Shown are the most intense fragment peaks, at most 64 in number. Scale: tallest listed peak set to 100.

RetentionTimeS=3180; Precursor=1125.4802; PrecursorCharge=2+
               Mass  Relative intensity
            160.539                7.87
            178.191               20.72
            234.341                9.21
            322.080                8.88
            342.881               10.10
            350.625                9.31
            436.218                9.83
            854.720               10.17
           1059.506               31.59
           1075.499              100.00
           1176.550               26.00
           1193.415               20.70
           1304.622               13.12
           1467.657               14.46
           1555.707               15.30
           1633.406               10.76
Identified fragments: {"436.22": "y4", "1075.50": "y11", "1176.55": "y12", "1304.62": "y13", "1467.66": "y14"}
Top candidate: GSDYSWSYQTPPSSPSSSSSR
ID confidence: very likely
Theoretical neutral mass: 2248.9509 Da; Mass error: -2.2 ppm; Share of listed intensity explained: 51%; Cleavages seen: 5 of 20; Protein match: Protein MTSS 2 (MTSS2, Q765P7); Protein positions: 251-271; Organism: Homo sapiens

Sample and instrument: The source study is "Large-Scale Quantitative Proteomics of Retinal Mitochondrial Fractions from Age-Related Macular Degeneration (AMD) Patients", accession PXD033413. Derived from Homo sapiens. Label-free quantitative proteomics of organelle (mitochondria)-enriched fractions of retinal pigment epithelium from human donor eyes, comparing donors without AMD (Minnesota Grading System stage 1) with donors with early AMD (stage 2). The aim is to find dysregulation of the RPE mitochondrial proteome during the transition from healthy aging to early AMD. The sample: material: retinal pigment epithelium, organelle-enriched fraction; clinical group: no AMD (Minnesota Grading System stage 1). The digest was prepared with trypsin. The mass spectrometer was Orbitrap Fusion Lumos.